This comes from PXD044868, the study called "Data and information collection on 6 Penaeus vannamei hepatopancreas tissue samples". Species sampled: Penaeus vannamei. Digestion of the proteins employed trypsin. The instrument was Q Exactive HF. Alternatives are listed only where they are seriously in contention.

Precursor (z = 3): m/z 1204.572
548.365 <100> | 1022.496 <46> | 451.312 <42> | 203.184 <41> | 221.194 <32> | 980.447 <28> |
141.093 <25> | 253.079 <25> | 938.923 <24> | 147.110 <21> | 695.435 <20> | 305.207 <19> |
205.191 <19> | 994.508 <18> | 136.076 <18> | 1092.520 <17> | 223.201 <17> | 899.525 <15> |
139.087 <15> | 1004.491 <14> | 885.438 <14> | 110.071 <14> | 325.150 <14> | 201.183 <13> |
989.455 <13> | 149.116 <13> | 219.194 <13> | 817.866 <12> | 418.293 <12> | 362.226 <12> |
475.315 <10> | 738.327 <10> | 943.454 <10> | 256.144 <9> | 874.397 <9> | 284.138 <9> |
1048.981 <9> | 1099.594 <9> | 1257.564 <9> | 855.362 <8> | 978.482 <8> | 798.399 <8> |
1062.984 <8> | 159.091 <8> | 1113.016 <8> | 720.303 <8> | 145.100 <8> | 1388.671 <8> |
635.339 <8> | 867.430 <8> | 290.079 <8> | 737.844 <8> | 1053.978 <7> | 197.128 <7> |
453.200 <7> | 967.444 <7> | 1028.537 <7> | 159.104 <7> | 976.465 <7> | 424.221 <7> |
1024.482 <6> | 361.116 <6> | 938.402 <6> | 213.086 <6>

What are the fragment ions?
451.312 = y1+ +K(+304.21), 548.365 = y2+ +P, 695.435 = y3+ +F, 899.525 = y5+ +GF, 1099.594 = y7+ +AE, 1388.671 = y9+ +C(+57.02)E, 362.226 = b1+ +(+304.21)-G, 475.315 = b2+ +L, 635.339 = b3+ +C(+57.02), 798.399 = b4+ +Y, 885.438 = b5+ +S, 1022.496 = b6+ +H, 737.844 = b10++, 817.866 = b11++ +C(+57.02), 874.397 = b12++ +I, 938.923 = b13++ +E, 989.455 = b14++ +T, 1062.984 = b15++ +F, 867.430 = b5-H2O+, 1004.491 = b6-H2O+, 980.447 = b14-H2O++, 1053.978 = b15-H2O++, 290.079 = int(EC(+57.02)), 361.116 = int(C(+57.02)EA), 110.071 = Imm-H, 136.076 = Imm-Y

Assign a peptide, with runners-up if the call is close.
(+304.21)-GLC(+57.02)YSHPPEEC(+57.02)IETFVC(+57.02)EAEGFFPK(+304.21)
Estimated confidence: 99%

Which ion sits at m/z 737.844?
Peak at m/z 737.844, assigned b10++: the first 10 residues (GLCYSHPPEE), charge 2+.

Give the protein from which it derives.
Peritrophin-44-like protein (C7M84_000706, A0A423TVS6), residues 207 to 231.

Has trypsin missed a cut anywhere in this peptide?
None were missed.

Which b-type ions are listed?
b1, b2, b3, b4, b5, b6, b10, b11, b12, b13, b14 and b15.